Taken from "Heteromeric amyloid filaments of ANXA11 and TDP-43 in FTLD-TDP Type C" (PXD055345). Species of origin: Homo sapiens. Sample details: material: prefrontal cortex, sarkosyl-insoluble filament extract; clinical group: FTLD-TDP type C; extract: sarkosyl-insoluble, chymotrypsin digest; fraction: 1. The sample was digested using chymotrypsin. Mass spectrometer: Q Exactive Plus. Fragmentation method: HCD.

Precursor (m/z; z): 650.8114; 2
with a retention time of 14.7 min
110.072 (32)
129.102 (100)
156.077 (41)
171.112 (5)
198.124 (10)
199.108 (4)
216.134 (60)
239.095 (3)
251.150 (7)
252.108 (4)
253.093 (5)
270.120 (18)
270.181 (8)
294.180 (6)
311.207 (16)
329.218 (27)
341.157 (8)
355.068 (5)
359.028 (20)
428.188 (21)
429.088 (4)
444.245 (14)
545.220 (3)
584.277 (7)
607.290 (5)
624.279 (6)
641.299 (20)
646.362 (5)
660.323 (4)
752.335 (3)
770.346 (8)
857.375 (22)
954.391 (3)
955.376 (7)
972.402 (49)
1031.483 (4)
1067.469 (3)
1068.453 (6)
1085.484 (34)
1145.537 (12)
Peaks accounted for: 110.072 is imm(H), 156.077 is y1, 198.124 is b2-H2O, 199.108 is b2-NH3, 216.134 is b2, 252.108 is y2-H2O, 253.093 is y2-NH3, 270.120 is y2, 311.207 is b3-H2O, 329.218 is b3, 341.157 is y3, 428.188 is y4, 444.245 is b4, 584.277 is y6, 607.290 is y12^2+, 624.279 is y7-NH3, 641.299 is y7, 660.323 is b6, 752.335 is y8-H2O, 770.346 is y8, 857.375 is y9, 954.391 is y10-H2O, 955.376 is y10-NH3, 972.402 is y10, 1067.469 is y11-H2O, 1068.453 is y11-NH3, 1085.484 is y11, 1145.537 is b12
Candidate sequences:
1. SKIDSEGGVSANH 99%
Calculated mass: 1299.6055 Da
Precursor mass error: +2.1 ppm
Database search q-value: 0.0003
Peptide ends: one end was not made by the enzyme